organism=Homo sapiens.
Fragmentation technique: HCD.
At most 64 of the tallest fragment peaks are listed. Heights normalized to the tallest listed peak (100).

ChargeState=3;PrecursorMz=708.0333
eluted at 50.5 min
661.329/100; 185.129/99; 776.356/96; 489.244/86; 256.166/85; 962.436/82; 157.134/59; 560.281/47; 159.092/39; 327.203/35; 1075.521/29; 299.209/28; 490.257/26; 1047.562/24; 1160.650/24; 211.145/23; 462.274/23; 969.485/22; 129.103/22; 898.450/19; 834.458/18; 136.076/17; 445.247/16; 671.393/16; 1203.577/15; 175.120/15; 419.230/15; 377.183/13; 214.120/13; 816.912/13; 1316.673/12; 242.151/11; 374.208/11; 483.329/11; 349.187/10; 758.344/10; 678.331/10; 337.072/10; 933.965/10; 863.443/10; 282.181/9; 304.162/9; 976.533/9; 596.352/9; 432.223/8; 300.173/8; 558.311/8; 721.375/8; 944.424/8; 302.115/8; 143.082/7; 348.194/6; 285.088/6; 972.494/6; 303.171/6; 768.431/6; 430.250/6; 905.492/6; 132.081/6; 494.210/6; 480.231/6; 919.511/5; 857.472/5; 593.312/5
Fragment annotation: 175.120 y1; 304.162 y2; 432.223 y3; 489.244 y4; 560.281 y5; 661.329 y6; 776.356 y7; 962.436 y8; 1075.521 y9; 1203.577 y10; 1316.673 y11; 758.344 y7-H2O; 944.424 y8-H2O; 242.151 int(LQ); 300.173 int(LW); 302.115 int(WD); 159.092 immonium W
What it could be:
1) GRGQ[+0.9840]RIHLQLWDTAGQER, probability 75%